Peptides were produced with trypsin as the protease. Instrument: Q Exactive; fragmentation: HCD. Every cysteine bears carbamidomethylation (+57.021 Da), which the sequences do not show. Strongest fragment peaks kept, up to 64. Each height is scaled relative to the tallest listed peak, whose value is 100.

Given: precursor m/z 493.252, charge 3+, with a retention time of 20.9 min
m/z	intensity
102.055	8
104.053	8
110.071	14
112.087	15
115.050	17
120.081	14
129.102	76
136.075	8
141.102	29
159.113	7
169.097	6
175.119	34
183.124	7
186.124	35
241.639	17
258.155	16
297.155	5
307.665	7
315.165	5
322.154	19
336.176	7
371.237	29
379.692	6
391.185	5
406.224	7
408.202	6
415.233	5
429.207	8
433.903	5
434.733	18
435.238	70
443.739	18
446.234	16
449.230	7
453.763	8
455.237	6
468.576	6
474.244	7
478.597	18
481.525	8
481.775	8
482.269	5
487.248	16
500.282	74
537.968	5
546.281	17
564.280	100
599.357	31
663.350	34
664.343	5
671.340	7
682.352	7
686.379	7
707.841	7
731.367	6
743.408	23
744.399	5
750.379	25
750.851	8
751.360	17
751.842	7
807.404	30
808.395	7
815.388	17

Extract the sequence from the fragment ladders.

The precursor ion at m/z 493.252 carries charge 3+, so its neutral mass is 1476.734 Da.

Reading from the C-terminal end, the y series starts at water plus a proton (19.018):
y1 175.119: +156.101 = R
y2 322.154: +147.035 = M(+15.99)
y3 435.238: +113.084 = L/I
y4 564.280: +129.042 = E
y5 663.350: +99.070 = V
y6 750.379: +87.029 = S
y7 807.404: +57.025 = G
Subtracting the last y ion from MH+: 670.34 = a gap (residues unknown)

b ions read from the N-terminal end; the starting point is a proton (1.007):
b2 186.124: +185.117 = possibly G + K
b3 315.165: +129.041 = E
b4 429.207: +114.042 = N
b? 671.340: +242.133 = possibly E + L/I, or K + N

These singly charged ions give only part of the sequence: <185.117>EN<242.133>GSVELM(+15.99)R. L = Leu or Ile.

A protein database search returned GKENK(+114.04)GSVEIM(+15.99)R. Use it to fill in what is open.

- GK: calculated 185.116, observed 185.117
- K(+114.04): calculated 242.138, observed 242.133
The peptide's calculated mass is 1476.735 Da.

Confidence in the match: 99%
Peak identities: y4 564.280 | y4-CH4SO 500.282 | y3 435.238 | b2 186.124 | y5 663.350 | y1 175.119 | y7 807.404 | y3-CH4SO 371.237 | y6 750.379 | y2 322.154 | precursor-H2O 3+ 487.248 | y2-CH4SO 258.155 | Imm-R-NH3 112.087 | Imm-E 102.055 | Imm-M 104.053 | b4 429.207 | y6-CH4SO 686.379 | y11 3+ 474.244 | b8-NH3 2+ 449.230 | b5 671.340 | b5 2+ 336.176 | b2-NH3 169.097 | b7 2+ 408.202 | b3-H2O 297.155 | b3 315.165